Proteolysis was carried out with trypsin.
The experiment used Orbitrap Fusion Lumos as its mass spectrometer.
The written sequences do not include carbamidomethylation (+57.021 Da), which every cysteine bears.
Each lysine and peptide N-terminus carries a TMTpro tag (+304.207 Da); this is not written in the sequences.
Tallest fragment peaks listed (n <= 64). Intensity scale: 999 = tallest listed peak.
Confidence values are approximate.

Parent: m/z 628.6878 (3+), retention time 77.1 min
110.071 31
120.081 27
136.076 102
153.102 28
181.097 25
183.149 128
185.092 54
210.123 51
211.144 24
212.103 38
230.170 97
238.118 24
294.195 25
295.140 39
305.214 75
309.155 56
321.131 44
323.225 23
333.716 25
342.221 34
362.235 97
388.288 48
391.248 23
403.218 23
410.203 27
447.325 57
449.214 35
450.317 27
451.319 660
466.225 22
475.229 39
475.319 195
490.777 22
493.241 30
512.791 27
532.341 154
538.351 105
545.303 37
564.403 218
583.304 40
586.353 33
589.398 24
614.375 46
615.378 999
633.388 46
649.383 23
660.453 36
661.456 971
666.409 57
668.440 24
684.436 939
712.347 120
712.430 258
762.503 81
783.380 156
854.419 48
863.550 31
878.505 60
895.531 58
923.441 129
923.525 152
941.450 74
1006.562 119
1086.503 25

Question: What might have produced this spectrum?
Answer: GIGT(+79.97)PPNTTPIK
P(correct): 0.99

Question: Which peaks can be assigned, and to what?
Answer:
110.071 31 unknown
120.081 27 unknown
136.076 102 unknown
153.102 28 unknown
181.097 25 unknown
183.149 128 internal PI-CO
185.092 54 unknown
210.123 51 unknown
211.144 24 internal PI
212.103 38 internal PN
230.170 97 unknown
238.118 24 unknown
294.195 25 unknown
295.140 39 unknown
305.214 75 tag ion
309.155 56 internal PPN
321.131 44 unknown
323.225 23 unknown
333.716 25 unknown
342.221 34 unknown
362.235 97 b1
388.288 48 unknown
391.248 23 unknown
403.218 23 unknown
410.203 27 internal PPNT
447.325 57 a2
449.214 35 unknown
450.317 27 unknown
451.319 660 y1
466.225 22 unknown
475.229 39 unknown
475.319 195 b2
490.777 22 unknown
493.241 30 unknown
512.791 27 unknown
532.341 154 b3
538.351 105 unknown
545.303 37 unknown
564.403 218 y2
583.304 40 unknown
586.353 33 y8²⁺
589.398 24 unknown
614.375 46 unknown
615.378 999 b4-H3PO4
633.388 46 unknown
649.383 23 unknown
660.453 36 unknown
661.456 971 y3
666.409 57 unknown
668.440 24 unknown
684.436 939 unknown
712.347 120 unknown
712.430 258 b5-H3PO4
762.503 81 y4
783.380 156 unknown
854.419 48 unknown
863.550 31 y5
878.505 60 unknown
895.531 58 unknown
923.441 129 unknown
923.525 152 b7-H3PO4
941.450 74 unknown
1006.562 119 unknown
1086.503 25 unknown

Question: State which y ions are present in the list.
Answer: y1, y2, y3, y4, y5 and y8.

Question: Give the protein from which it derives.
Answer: Histone-lysine N-methyltransferase NSD2 (Nsd2, Q8BVE8), residues 107 to 118.